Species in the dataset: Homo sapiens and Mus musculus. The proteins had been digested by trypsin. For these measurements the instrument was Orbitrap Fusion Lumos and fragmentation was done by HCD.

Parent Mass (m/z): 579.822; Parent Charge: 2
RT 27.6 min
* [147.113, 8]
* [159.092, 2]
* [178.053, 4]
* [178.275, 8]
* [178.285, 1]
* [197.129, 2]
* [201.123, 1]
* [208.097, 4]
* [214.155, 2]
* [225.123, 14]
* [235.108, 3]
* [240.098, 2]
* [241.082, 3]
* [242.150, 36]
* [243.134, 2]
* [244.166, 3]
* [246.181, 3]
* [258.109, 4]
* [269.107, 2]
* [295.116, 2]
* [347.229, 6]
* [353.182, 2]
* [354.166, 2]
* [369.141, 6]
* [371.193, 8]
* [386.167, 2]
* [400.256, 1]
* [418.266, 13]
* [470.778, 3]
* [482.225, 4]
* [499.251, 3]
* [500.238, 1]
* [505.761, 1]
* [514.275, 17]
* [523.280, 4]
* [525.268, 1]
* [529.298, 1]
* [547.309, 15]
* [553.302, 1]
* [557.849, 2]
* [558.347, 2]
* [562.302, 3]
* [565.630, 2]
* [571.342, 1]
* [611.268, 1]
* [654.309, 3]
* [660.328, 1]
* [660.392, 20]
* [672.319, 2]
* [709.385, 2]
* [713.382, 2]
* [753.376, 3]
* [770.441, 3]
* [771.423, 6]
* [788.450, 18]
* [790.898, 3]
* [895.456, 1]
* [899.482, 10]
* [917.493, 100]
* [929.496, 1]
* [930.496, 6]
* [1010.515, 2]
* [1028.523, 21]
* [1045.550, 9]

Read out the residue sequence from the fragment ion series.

A neutral mass of 1157.629 Da follows from the precursor at m/z 579.822 with charge 2+.

y series | from C-terminus | start H2O + H+ (19.018):
y1 147.113: +128.095 = K
y2 246.181: +99.068 = V
y3 347.229: +101.048 = T
y4 418.266: +71.037 = A
y5 547.309: +129.043 = E
y6 660.392: +113.083 = L/I
y7 788.450: +128.058 = Q
y8 917.493: +129.043 = E
y9 1045.550: +128.057 = Q
From the last y ion to the whole peptide (MH+): 113.09 = L/I

b-ion ladder, read starting at the N-terminus, from a single proton (1.007):
b2 242.150: +241.143 = maybe L/I + Q; order not shown
b3 371.193: +129.043 = E
b4 499.251: +128.058 = Q

The peptide assignment is LQEQLEATVK, for which the calculated mass is 1157.629 Da. The masses do not tell L from I, so that choice is not read from the ladders.

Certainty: 99%
Annotation:
| m/z | ion |
|---|---|
| 147.113 | y1 |
| 201.123 | int. TV |
| 214.155 | a2 |
| 225.123 | b2-NH3 |
| 240.098 | int. QE-H2O |
| 242.150 | b2 |
| 243.134 | int. LE |
| 246.181 | y2 |
| 258.109 | int. QE |
| 347.229 | y3 |
| 353.182 | b3-H2O |
| 354.166 | b3-NH3 |
| 371.193 | b3 |
| 386.167 | int. QEQ |
| 400.256 | y4-H2O |
| 418.266 | y4 |
| 482.225 | b4-NH3 |
| 499.251 | b4 |
| 500.238 | int. EQLE |
| 514.275 | y9-H2O++ |
| 523.280 | y9++ |
| 529.298 | y5-H2O |
| 547.309 | y5 |
| 660.392 | y6 |
| 770.441 | y7-H2O |
| 771.423 | y7-NH3 |
| 788.450 | y7 |
| 895.456 | b8-H2O |
| 899.482 | y8-H2O |
| 917.493 | y8 |
| 1028.523 | y9-NH3 |
| 1045.550 | y9 |